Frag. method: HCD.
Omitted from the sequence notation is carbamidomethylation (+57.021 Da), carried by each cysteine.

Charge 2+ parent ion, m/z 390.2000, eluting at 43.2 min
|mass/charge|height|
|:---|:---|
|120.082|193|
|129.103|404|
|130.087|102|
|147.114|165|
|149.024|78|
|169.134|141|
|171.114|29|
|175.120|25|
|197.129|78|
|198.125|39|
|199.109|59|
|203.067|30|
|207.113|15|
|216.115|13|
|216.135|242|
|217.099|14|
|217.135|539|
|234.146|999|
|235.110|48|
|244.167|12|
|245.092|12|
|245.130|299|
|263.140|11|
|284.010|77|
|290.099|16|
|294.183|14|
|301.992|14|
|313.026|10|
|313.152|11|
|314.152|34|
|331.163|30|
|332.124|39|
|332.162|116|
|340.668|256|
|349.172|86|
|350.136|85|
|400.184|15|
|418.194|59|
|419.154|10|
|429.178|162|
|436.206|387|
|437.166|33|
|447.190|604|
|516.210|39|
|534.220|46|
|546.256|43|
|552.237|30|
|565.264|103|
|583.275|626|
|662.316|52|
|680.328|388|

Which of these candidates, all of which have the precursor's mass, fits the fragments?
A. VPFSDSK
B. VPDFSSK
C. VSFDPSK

A

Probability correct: 99%
Interpreted peaks: 234.146 -> y2; 583.275 -> y5; 447.190 -> int PFSD; 217.135 -> int PF-CO; 129.103 -> y1-H2O; 680.328 -> y6; 436.206 -> y4; 245.130 -> int PF; 340.668 -> y6^2; 216.135 -> y2-H2O; 120.082 -> F immonium; 147.114 -> y1; 169.134 -> a2; 332.162 -> int PFS; 565.264 -> y5-H2O; 130.087 -> y1-NH3; 349.172 -> y3; 350.136 -> int FSD; 197.129 -> b2; 418.194 -> y4-H2O; 662.316 -> y6-H2O; 235.110 -> int FS; 534.220 -> int PFSDS; 546.256 -> b5; 332.124 -> int FSD-H2O; 314.152 -> int PFS-H2O; 437.166 -> int FSDS; 331.163 -> y3-H2O; 203.067 -> int SD; 290.099 -> int SDS; 207.113 -> int FS-CO; 217.099 -> int FS-H2O